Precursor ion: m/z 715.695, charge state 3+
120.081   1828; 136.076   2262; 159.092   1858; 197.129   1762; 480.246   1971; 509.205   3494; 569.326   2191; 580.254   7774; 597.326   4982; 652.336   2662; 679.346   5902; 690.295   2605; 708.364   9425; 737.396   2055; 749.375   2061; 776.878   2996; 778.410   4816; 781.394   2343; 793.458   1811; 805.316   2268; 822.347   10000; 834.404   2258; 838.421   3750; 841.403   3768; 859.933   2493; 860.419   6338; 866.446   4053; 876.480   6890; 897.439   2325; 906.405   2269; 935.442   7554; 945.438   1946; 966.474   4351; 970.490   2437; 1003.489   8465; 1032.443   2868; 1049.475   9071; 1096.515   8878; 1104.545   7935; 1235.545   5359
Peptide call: LTVPEGTLVWNLNQAC(+57.02)DSK, probability 90%
Modified residues: carbamidomethylation on C16
Share of listed intensity explained: 32%
Cleavages seen: 6 of 18
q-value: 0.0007
Neutral mass: 2144.063 Da
Identified fragments:
y4+ 509.21
y7+ 822.35
y8+ 935.44
y9+ 1049.48
y10+ 1235.55
b6+ 597.33
y6-H2O+ 690.30
y7-NH3+ 805.32
y9-NH3+ 1032.44
b2-H2O+ 197.13
b8-H2O+ 793.46
Imm-W 159.09

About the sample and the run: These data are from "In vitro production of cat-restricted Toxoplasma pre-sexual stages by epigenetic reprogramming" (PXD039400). Species listed for the study: Homo sapiens and Toxoplasma gondii RH. Conditions of this sample: strain: RH AP2XII-1 mAID / AP2XI-2 mAID; material: infected human foreskin fibroblast cells; genotype: AP2XII-1 and AP2XI-2 conditional double knockdown (auxin-inducible degron); treatment: indole-3-acetic acid (AP2 depletion); time: 48 h; medium: DMEM with 10% fetal bovine serum. Digest: trypsin. Measured on Q Exactive HF.